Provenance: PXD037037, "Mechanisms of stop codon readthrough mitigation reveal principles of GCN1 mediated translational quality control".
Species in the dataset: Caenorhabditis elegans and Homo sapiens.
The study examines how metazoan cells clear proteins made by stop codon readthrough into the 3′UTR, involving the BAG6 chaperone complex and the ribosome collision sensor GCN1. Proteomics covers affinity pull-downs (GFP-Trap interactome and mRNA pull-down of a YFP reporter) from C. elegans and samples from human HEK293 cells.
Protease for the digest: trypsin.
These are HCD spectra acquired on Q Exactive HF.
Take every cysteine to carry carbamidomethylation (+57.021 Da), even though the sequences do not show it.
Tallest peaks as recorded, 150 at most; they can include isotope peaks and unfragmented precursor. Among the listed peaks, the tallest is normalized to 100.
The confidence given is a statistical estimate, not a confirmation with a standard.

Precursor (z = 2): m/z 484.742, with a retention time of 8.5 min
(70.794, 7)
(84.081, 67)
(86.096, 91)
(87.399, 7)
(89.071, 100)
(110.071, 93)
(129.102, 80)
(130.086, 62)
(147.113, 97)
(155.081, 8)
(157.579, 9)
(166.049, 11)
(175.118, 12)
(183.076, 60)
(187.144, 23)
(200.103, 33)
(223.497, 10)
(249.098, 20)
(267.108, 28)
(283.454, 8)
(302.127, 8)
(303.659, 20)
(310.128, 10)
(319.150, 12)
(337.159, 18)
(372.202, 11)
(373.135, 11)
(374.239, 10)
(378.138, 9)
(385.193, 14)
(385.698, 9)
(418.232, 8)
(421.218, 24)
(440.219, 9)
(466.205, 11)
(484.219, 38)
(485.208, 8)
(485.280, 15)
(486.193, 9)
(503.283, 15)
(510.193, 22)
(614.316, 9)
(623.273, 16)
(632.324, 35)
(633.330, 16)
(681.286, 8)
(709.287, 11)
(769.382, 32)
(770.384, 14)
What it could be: {"AQHEENIK": "high"}
Modifications: none | Elemental formula: C40H65N13O15 | Calculated mass: 967.4723 Da | Matched intensity: 70% | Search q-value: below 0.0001 | Neutral mass: 967.469 Da | Residues whose order the peaks leave open: A1-Q2
Assignments:
84.081	imm K-NH3
86.096	imm L/I
110.071	imm H
129.102	y1-H2O
130.086	y1-NH3
147.113	y1
183.076	b2-NH3
200.103	b2
249.098	internal HE-H2O
267.108	internal HE
319.150	b3-H2O
337.159	b3
373.135	internal EEN
374.239	y3
385.193	y6^2+
385.698	y6^2+ isotope
440.219	y7-H2O^2+
466.205	b4
503.283	y4
510.193	internal HEEN
614.316	y5-H2O
632.324	y5
633.330	y5 isotope
709.287	b6
769.382	y6
770.384	y6 isotope